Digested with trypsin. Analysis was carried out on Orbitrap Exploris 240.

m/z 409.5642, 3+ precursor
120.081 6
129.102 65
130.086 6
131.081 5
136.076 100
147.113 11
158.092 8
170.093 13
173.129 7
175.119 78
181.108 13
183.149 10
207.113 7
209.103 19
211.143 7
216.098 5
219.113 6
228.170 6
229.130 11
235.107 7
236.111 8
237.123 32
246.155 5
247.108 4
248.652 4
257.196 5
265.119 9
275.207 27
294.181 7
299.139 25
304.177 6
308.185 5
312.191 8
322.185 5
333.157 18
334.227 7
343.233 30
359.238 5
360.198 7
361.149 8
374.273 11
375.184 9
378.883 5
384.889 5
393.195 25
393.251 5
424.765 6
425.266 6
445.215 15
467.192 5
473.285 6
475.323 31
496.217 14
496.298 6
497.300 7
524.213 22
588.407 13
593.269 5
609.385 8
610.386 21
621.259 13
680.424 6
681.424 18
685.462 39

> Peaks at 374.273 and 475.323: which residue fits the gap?
The gap amounts to 101.050; the matching residue is threonine (T) at residue mass 101.048.

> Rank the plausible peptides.
GGTYYPLTVKK
Confidence: 99%
Other candidates: none close

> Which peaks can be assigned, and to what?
{"y1-H2O": 129.10, "y1-NH3": 130.09, "Y immonium": 136.08, "y1": 147.11, "b3": 216.10, "y2-H2O": 257.20, "y2": 275.21, "PLT-H2O internal": 294.18, "PLT internal": 312.19, "y6-H2O^2": 334.23, "y6^2": 343.23, "b4-H2O": 361.15, "y3": 374.27, "y7^2": 424.77, "y4": 475.32, "b5-H2O": 524.21, "y5": 588.41, "y6": 685.46}